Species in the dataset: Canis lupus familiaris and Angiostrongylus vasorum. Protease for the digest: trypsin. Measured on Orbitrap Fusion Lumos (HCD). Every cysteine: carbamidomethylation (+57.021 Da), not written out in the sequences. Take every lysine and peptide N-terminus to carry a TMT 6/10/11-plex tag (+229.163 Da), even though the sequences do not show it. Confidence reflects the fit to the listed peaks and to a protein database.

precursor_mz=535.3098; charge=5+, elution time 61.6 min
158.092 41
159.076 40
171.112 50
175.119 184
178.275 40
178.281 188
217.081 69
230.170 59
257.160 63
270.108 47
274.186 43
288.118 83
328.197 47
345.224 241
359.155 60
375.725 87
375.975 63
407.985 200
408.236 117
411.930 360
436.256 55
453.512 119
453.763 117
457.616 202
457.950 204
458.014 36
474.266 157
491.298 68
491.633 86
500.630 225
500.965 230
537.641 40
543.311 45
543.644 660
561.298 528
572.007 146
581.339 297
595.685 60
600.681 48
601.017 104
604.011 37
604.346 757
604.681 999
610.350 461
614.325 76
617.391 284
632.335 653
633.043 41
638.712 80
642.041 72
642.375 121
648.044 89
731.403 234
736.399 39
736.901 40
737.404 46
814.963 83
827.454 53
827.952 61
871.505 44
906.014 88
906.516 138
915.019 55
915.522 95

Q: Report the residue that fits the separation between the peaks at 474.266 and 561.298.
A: Gap: 87.032 | Match: serine (S) | Residue mass: 87.032

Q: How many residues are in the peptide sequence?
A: It contains 18 residues.

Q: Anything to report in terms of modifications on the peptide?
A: No modification to report.

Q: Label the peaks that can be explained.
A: 158.092 y1-NH3, 159.076 internal-AS, 171.112 internal-VA, 175.119 y1, 217.081 internal-SE, 230.170 tag ion, 257.160 y2-NH3, 270.108 internal-ASE-H2O, 274.186 y2, 288.118 internal-ASE, 328.197 y3-NH3, 345.224 y3, 359.155 internal-ASEA, 411.930 b5+++, 457.616 b6+++, 457.950 b6+++ isotope, 474.266 y4, 500.630 b7+++, 500.965 b7+++ isotope, 543.644 b8+++, 561.298 y5, 581.339 b9+++, 610.350 b10+++, 614.325 y6-H2O, 617.391 b5++, 632.335 y6, 648.044 b11+++, 731.403 y7, 814.963 b8++, 827.454 y8-NH3, 871.505 b9++, 906.014 b10-H2O++, 906.516 b10-H2O++ isotope, 915.019 b10++, 915.522 b10++ isotope

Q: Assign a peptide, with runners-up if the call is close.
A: SKSKDHEELSLVASEAVR (confidence 99%)

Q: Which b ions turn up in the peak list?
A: b5, b6, b7, b8, b9, b10 and b11.

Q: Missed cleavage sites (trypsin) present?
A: 2 missed: after K2 and K4.

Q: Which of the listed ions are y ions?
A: y1, y2, y3, y4, y5, y6 and y7.